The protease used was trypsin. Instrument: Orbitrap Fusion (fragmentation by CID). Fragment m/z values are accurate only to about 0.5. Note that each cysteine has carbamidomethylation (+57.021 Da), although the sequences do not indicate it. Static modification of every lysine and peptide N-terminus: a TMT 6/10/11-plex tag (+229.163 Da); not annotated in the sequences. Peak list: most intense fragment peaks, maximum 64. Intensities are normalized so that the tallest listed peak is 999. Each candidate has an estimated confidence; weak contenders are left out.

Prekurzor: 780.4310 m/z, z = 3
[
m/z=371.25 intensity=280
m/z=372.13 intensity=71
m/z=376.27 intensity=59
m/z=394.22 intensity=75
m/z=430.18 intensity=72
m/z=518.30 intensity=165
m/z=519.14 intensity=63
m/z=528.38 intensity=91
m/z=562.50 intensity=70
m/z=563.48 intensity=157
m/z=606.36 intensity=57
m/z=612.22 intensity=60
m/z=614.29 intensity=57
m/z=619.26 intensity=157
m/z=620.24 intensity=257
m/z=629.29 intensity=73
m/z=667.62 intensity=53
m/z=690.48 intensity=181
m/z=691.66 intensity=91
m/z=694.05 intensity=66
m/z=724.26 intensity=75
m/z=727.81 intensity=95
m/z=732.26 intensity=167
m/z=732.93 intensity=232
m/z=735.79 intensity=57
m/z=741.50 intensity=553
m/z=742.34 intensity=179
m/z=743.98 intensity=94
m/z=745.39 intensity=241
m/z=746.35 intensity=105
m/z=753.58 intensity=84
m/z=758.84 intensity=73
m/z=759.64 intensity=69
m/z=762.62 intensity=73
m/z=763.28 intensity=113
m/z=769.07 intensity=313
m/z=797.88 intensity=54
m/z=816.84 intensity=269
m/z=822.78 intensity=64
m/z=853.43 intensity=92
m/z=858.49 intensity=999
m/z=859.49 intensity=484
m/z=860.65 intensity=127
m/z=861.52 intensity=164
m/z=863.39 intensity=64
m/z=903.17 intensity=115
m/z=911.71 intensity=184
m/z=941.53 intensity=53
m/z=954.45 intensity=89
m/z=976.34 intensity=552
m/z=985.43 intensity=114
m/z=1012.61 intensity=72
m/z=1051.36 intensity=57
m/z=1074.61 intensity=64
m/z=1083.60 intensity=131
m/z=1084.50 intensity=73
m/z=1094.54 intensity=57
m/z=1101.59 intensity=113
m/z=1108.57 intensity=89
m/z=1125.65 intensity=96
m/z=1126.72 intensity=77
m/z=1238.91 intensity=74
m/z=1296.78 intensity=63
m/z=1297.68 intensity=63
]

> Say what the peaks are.
371.25 [y3], 518.30 [y4], 619.26 [y5], 690.48 [y6], 853.43 [y7], 954.45 [y8], 1101.59 [y9], 741.50 [y13++], 797.88 [y14++], 863.39 [y15++], 614.29 [b4], 745.39 [b5], 858.49 [b6], 1012.61 [b8], 1125.65 [b9], 563.48 [b9++], 1238.91 [b10], 620.24 [b10++], 743.98 [b12++], 911.71 [b15++], 985.43 [b16++], 976.34 [b16-H2O++], 372.13 [y3 isotope], 519.14 [y4 isotope], 691.66 [y6 isotope], 746.35 [b5 isotope], 859.49 [b6 isotope], 1126.72 [b9 isotope]

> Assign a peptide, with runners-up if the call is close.
- LASLMIPGLLM[+15.9949]TYATM[+15.9949]PVR [confident]

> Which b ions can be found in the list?
b4, b5, b6, b8, b9, b10, b12, b15 and b16.

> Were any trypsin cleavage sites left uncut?
None were missed.